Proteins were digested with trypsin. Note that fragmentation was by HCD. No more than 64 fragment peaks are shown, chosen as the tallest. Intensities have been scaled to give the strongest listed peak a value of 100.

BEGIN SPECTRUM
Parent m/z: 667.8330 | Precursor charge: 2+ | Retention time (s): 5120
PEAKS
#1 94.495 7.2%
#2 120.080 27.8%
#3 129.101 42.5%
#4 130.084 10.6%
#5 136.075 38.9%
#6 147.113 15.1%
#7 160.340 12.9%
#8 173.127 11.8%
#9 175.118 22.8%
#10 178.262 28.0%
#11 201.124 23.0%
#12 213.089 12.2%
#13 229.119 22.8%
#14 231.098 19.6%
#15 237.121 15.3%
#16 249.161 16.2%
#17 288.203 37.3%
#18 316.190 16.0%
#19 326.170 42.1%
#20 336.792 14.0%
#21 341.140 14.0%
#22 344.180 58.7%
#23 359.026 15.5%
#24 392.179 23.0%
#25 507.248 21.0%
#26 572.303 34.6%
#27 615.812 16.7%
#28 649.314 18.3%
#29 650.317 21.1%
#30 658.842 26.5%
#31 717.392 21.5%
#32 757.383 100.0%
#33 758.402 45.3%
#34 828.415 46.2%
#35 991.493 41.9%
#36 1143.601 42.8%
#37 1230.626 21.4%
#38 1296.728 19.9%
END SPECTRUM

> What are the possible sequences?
{"[Acetyl]-TSLYAPGAEDIR": 0.99}

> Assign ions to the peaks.
175.118 y1, 288.203 y2, 757.383 y7, 828.415 y8, 991.493 y9, 231.098 b2, 344.180 b3, 507.248 b4, 213.089 b2-18, 326.170 b3-18, 316.190 a3, 173.127 internal SL-28, 201.124 internal SL, 229.119 internal DI, 136.075 imm Y